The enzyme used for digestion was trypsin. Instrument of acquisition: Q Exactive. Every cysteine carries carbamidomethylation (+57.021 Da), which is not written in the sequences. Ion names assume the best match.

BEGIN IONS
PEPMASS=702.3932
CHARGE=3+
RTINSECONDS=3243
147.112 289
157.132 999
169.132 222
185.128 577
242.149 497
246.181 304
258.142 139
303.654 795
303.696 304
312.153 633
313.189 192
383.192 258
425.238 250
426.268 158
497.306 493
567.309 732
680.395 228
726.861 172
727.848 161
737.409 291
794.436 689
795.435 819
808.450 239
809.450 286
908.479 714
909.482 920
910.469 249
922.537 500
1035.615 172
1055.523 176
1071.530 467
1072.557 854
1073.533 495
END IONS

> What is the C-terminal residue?
K (lysine).

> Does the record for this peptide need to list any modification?
Modifications to report: none.

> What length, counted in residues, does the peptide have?
Its length is 20 residues.

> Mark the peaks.
y1 +K = 147.112, y2 +V = 246.181, y5 +GTY = 567.309, y6 +I = 680.395, y7 +G = 737.409, y8 +G = 794.436, y9 +N = 908.479, y10 +Y = 1071.530, b2 +AI = 185.128, b4 +LQ = 426.268, b5 +A = 497.306, b8 +PVD = 808.450, a2 = 157.132, LQ internal = 242.149, PVD internal = 312.153, APVD internal = 383.192, PVDL internal = 425.238

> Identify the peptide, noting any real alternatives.
* AILQAPVDLLYNGGIGTYVK, firm

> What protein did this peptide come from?
NAD-glutamate dehydrogenase (DPR02_20510, A0AAQ0FAB9, Burkholderia cepacia), residues 1085 to 1104 (other genes whose proteins hold it: 23).

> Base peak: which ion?
m/z 157.132 represents a2, namely the first 2 residues (AI), charge 1+, minus CO.

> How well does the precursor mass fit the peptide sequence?
Computed m/z 702.3929, giving +0.4 ppm error.